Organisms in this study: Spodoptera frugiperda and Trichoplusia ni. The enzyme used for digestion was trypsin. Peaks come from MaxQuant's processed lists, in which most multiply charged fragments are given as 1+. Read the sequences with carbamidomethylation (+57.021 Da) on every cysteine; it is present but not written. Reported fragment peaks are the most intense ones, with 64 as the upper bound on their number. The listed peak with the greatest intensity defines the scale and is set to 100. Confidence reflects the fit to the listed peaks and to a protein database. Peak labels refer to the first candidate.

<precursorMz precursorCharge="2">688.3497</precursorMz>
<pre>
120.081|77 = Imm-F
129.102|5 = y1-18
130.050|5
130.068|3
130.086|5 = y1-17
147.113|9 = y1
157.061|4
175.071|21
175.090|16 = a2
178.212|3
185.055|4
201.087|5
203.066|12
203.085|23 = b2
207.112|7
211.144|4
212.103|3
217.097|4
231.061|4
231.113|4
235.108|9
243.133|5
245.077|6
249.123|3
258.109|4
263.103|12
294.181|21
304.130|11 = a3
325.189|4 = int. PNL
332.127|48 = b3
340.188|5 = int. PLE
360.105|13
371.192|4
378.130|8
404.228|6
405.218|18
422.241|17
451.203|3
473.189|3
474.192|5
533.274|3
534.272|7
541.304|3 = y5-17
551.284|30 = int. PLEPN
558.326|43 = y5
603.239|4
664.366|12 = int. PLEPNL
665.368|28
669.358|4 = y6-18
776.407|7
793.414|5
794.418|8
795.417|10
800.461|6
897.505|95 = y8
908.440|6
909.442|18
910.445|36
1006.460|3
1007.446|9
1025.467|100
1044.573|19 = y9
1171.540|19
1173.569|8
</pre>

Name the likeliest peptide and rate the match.
* MAEFPLEPNLSK (99%)

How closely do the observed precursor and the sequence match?
Calculation gives m/z 688.3499, hence an error of -0.4 ppm.

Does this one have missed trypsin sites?
No missed sites.